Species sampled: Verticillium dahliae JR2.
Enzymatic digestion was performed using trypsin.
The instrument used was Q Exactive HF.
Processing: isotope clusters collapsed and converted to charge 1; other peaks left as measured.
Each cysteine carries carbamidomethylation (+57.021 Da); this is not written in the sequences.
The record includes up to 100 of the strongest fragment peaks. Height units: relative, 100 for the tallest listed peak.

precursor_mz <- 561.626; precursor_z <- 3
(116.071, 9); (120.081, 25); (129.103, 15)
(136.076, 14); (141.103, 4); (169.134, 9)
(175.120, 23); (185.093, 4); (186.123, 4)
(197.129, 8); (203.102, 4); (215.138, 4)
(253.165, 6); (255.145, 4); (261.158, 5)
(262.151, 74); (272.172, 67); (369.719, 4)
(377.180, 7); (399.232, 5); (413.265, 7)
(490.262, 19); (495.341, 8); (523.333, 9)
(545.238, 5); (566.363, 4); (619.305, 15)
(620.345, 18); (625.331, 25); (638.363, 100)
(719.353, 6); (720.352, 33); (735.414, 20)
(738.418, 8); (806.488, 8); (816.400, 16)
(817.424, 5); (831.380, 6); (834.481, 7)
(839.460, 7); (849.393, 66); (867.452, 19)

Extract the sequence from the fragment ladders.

The precursor at m/z 561.626, charge 3+, has a neutral mass of 1681.856 Da.

y fragments, read from the C-terminus, starting with one water and one proton (19.018):
y1 175.120: +156.102 = R
y2 262.151: +87.031 = S
y3 377.180: +115.029 = D
y4 490.262: +113.082 = L/I
y5 619.305: +129.043 = E
y6 720.352: +101.047 = T
y7 849.393: +129.041 = E
The whole peptide (MH+) lies 833.47 above the last y ion, matching a stretch of undetermined residues

For the b series, read from the N-terminus and start from a proton (1.007):
b 523.333: +522.326 = a stretch of undetermined residues
b 638.363: +115.030 = D
b 735.414: +97.051 = P
b 834.481: +99.067 = V

Together the steps give <gap 522.326>DPVETELDSR, with each open stretch written as its mass. L stands for leucine or isoleucine, which have the same mass.

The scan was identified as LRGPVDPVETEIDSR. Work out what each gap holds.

522.326: LRGPV, 522.328 by calculation
Calculated mass 1681.864 Da; observed 1681.856 Da.

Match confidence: probable, 90%
Identified fragments:
* 175.12 = y1
* 262.15 = y2
* 377.18 = y3
* 490.26 = y4
* 619.31 = y5
* 720.35 = y6
* 849.39 = y7
* 523.33 = b5
* 638.36 = b6
* 735.41 = b7
* 834.48 = b8
* 831.38 = y7-H2O
* 253.17 = b2-NH3
* 620.35 = b6-H2O
* 495.34 = a5
* 806.49 = a8
* 169.13 = int PV-CO
* 197.13 = int PV